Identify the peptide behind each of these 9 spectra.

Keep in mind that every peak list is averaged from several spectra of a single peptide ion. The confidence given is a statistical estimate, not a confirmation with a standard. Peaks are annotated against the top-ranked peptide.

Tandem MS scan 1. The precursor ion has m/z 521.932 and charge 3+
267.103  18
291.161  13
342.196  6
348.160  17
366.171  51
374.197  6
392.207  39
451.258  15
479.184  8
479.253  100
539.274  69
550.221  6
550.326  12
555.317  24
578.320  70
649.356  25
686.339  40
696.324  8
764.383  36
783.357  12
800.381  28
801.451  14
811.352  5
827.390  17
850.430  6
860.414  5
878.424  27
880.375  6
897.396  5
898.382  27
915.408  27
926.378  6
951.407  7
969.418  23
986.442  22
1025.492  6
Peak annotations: 267.103: b2, 291.161: y3, 342.196: EVI internal, 348.160: b3-H2O, 366.171: b3, 374.197: y4-H2O, 392.207: y4, 451.258: a4, 479.253: b4, 539.274: y5, 550.326: a5, 578.320: b5, 649.356: b6, 686.339: y6, 764.383: b7, 783.357: y7-NH3, 800.381: y7, 850.430: a8, 860.414: b8-H2O, 878.424: b8, 897.396: y8-H2O, 898.382: y8-NH3, 915.408: y8, 969.418: y9-NH3, 986.442: y9, 1025.492: b9
Possible peptides:
- HEVIVADNFFTGSK: 99%

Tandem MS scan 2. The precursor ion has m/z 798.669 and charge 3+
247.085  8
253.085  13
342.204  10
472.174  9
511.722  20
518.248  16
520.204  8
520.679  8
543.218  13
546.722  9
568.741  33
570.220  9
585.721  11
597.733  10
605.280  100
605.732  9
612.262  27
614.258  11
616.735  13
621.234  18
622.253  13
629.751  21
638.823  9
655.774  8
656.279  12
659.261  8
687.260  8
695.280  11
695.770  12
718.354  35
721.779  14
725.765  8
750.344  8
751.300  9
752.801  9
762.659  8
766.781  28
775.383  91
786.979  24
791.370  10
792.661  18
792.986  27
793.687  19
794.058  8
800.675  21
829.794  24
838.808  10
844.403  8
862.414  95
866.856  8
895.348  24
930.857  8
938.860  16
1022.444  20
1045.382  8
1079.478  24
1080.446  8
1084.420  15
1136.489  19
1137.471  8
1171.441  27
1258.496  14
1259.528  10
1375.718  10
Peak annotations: 342.204: b3, 511.722: y9^2, 518.248: y4, 568.741: y11^2, 605.280: y5, 612.262: y12^2, 629.751: b12^2, 655.774: y13^2, 656.279: y13^2 isotope, 718.354: y6, 766.781: b15^2, 775.383: y7, 792.661: precursor-H2O^3, 792.986: precursor-NH3^3, 829.794: b17-H2O^2, 838.808: b17^2, 844.403: y8-H2O, 862.414: y8, 895.348: b18^2, 938.860: b19^2, 1022.444: y9, 1079.478: y10, 1084.420: b10, 1136.489: y11, 1171.441: b11, 1258.496: b12
Possible peptides:
- LDLSGHC[Carbamidomethyl]DDASSGGC[Carbamidomethyl]SGLSDDIR: 99%

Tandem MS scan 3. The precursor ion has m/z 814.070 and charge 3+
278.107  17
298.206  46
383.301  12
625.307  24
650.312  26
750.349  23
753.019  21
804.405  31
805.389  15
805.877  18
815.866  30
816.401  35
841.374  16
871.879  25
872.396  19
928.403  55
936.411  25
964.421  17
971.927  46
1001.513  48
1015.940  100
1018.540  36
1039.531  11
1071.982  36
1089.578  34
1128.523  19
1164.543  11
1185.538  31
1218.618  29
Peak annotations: 298.206: b3, 750.349: y14^2, 805.877: y15-H2O^2, 841.374: y7, 871.879: y16^2, 872.396: y16^2 isotope, 928.403: y8, 936.411: y17^2, 971.927: y18^2, 1071.982: y20^2, 1128.523: y21^2, 1185.538: y11
Possible peptides:
- IALLSAENESNISGISDDQAQHK: 90%

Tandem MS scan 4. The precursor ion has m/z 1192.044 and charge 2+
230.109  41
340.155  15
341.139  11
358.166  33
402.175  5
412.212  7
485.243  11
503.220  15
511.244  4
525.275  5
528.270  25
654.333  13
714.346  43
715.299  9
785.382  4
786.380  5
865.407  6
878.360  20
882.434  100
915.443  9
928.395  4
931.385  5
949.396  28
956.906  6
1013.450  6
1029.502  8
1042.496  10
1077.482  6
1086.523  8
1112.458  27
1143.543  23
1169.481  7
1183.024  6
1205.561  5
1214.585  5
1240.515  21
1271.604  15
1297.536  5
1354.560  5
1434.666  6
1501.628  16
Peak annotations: 230.109: y2, 340.155: y3-H2O, 341.139: y3-NH3, 358.166: y3, 402.175: b3, 485.243: WGIQ internal, 503.220: b4, 511.244: y5-NH3, 525.275: PAWGI internal, 528.270: y5, 714.346: y6, 715.299: b6, 785.382: y7, 865.407: y8-NH3, 878.360: b7, 882.434: y8, 931.385: b8-H2O, 949.396: b8, 1029.502: y9, 1086.523: y10, 1112.458: b9, 1143.543: y11, 1169.481: b10, 1183.024: precursor-H2O^2, 1214.585: y12, 1240.515: b11, 1271.604: y13, 1297.536: b12, 1354.560: b13, 1434.666: y14, 1501.628: b14
Possible peptides:
- IQC[Carbamidomethyl]TPDYAYGAGGFPAWGIQPN: 99%

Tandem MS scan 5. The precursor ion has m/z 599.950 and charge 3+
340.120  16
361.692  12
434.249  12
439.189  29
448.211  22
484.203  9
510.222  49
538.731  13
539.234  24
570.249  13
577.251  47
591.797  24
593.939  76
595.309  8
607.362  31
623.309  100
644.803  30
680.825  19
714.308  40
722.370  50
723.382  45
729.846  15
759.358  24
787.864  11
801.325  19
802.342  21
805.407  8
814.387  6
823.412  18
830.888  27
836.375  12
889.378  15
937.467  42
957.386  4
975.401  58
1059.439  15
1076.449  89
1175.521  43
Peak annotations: 340.120: b3, 361.692: b7^2, 439.189: b4, 448.211: y4, 510.222: b5, 538.731: y10^2, 577.251: y5, 593.939: precursor-H2O^3, 595.309: a6, 623.309: b6, 644.803: y12^2, 714.308: y6, 722.370: b7, 723.382: b7 isotope, 729.846: y14^2, 801.325: y7, 805.407: b8-H2O, 823.412: b8, 830.888: y16^2, 957.386: y9-H2O, 975.401: y9, 1059.439: y10-NH3, 1076.449: y10, 1175.521: y11
Possible peptides:
- HSDVALVTSSSHEGSER: 99%

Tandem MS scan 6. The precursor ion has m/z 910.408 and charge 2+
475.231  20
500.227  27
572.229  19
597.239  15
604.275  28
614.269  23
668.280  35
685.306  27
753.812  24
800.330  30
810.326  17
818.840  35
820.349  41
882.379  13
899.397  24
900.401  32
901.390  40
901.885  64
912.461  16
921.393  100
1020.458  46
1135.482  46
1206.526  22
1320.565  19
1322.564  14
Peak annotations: 475.231: y3, 500.227: b5, 597.239: b6-NH3, 604.275: y4, 614.269: b6, 668.280: b7-NH3, 685.306: b7, 753.812: y13^2, 800.330: b8, 820.349: y6, 882.379: b9-NH3, 899.397: b9, 901.390: precursor-H2O^2, 901.885: precursor-NH3^2, 921.393: y7, 1020.458: y8, 1135.482: y9, 1206.526: y10, 1320.565: y11
Possible peptides:
- IAEDANADVTTDEYHR: 99%

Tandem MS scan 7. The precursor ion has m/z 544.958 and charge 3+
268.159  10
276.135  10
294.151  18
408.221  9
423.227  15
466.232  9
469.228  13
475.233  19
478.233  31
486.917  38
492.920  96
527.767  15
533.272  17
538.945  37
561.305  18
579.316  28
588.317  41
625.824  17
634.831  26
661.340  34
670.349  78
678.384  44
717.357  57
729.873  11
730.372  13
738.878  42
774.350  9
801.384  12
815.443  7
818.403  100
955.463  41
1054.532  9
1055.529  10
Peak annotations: 294.151: b3, 408.221: b8^2, 423.227: HATL internal, 466.232: b5, 469.228: y7-H2O^2, 475.233: y3, 478.233: y7^2, 492.920: y12^3, 527.767: y8^2, 538.945: precursor-H2O^3, 561.305: b6-H2O, 579.316: b6, 588.317: y4, 625.824: y10-H2O^2, 634.831: y10^2, 661.340: b12^2, 670.349: y11^2, 678.384: b7, 717.357: y5, 729.873: b13^2, 730.372: b13^2 isotope, 738.878: y12^2, 801.384: y6-NH3, 815.443: b8, 818.403: y6, 955.463: y7, 1054.532: y8, 1055.529: y8 isotope
Possible peptides:
- GVHATLVHTELYHR: 99%

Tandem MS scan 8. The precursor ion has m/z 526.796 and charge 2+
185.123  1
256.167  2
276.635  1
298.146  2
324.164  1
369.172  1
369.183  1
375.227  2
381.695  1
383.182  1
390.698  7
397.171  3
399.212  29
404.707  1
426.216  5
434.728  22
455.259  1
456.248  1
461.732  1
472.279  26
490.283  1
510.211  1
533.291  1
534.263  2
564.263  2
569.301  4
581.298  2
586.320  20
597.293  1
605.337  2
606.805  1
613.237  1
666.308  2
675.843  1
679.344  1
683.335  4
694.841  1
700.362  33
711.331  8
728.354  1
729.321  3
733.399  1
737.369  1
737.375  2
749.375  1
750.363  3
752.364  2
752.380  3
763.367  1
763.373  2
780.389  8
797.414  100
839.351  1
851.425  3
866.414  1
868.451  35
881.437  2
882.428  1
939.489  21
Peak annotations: 185.123: b2, 256.167: b3, 375.227: y3, 390.698: y7-NH3^2, 397.171: APNN internal, 399.212: y7^2, 426.216: y8-NH3^2, 434.728: y8^2, 455.259: y4-NH3, 461.732: y9-NH3^2, 472.279: y4, 564.263: b6-NH3, 569.301: y5-NH3, 581.298: b6, 586.320: y5, 683.335: y6-NH3, 700.362: y6, 780.389: y7-NH3, 797.414: y7, 851.425: y8-NH3, 868.451: y8, 939.489: y9
Possible peptides:
- LAAPNNPSLR: 99%

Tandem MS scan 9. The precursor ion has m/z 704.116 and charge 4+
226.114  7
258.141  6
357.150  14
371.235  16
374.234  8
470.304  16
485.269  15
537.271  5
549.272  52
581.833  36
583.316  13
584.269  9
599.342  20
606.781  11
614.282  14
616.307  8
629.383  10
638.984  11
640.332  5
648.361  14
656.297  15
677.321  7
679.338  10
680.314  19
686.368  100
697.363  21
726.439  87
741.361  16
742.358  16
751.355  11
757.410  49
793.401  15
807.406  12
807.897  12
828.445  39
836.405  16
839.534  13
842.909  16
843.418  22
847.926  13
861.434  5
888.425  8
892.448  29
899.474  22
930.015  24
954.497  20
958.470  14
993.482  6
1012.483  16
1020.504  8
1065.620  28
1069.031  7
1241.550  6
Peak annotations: 371.235: y3, 374.234: b3, 470.304: y4, 599.342: y5, 648.361: y13-H2O^2, 686.368: y6, 757.410: y7, 807.406: b16^2, 807.897: b16^2 isotope, 828.445: y8, 842.909: b17^2, 843.418: b17^2 isotope, 892.448: b18^2, 899.474: y9, 954.497: y18-NH3^2, 993.482: b20^2, 1020.504: b21-NH3^2
Possible peptides:
- IFLAGDSAGGNFVHNIAVMAAASEVPVR: 90%

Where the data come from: Source species: Zea mays. Fragmentation used: CID.